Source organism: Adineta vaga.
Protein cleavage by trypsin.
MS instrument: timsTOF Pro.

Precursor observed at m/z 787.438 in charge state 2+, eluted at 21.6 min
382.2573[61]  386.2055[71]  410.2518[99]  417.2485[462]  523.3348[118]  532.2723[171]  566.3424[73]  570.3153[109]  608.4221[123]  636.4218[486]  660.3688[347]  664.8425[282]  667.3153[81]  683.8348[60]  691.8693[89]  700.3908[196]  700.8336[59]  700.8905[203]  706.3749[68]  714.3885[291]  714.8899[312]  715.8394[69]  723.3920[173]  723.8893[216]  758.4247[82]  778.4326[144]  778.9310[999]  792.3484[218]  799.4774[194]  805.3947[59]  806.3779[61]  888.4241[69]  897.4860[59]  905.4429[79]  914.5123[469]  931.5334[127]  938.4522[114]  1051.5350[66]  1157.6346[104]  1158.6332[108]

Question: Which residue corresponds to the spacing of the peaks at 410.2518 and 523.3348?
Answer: The gap comes to 113.0830. The residue that fits is leucine or isoleucine (L/I), residue mass 113.0841.

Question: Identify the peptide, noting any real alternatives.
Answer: RGPVIIYDKDNGVK, 99%

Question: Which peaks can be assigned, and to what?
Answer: 417.25 y4; 532.27 y5; 660.37 y6; 938.45 y8; 1051.54 y9; 410.25 b4; 523.33 b5; 636.42 b6; 799.48 b7; 914.51 b8; 1157.63 b10; 664.84 b12²⁺; 714.39 b13²⁺; 700.39 y13-H2O²⁺; 897.49 b8-NH3; 570.32 b10-H2O²⁺; 382.26 a4; 608.42 a6; 778.43 precursor-H2O²⁺; 778.93 precursor-NH3²⁺; 700.89 y13-H2O²⁺ 13C; 714.89 b13²⁺ 13C; 1158.63 b10 13C